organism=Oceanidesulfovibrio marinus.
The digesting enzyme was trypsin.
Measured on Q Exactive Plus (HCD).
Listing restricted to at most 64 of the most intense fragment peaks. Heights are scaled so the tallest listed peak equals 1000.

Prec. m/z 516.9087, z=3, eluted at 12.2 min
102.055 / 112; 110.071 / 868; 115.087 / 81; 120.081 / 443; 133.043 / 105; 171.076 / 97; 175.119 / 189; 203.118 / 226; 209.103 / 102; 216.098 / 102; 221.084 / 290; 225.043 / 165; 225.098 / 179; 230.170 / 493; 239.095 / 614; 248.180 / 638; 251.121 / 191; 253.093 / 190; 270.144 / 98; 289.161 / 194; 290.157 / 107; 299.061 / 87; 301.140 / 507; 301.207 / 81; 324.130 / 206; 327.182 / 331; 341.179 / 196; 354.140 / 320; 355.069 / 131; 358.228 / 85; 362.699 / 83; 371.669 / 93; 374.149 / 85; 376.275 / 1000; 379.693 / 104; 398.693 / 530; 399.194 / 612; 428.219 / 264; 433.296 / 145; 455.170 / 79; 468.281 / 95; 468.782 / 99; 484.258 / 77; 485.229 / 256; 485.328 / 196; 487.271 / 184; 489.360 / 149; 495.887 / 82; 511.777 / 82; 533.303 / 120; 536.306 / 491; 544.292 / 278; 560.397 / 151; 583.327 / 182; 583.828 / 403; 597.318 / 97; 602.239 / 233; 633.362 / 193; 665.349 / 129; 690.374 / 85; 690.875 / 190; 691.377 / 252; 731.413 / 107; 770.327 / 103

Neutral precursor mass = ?
1547.704 Da, i.e. (m/z − 1.00728) × 3.

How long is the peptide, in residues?
Number of residues: 11.

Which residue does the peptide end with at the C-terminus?
K, lysine.

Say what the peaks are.
376.275 (y1 +K[+229.1629]); 536.306 (y2 +C[+57.0215]); 665.349 (y3 +E); 602.239 (b5); 770.327 (b7 +PA); 251.121 (a2); 324.130 (internal AHD); 455.170 (internal MAHD); 102.055 (Imm-E); 110.071 (Imm-H); 120.081 (Imm-F); 133.043 (Imm-C(cam)); 230.170 (tag ion)

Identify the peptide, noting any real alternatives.
FMAHDPANEC[+57.0215]K[+229.1629]
Confidence in the match: firm, 99%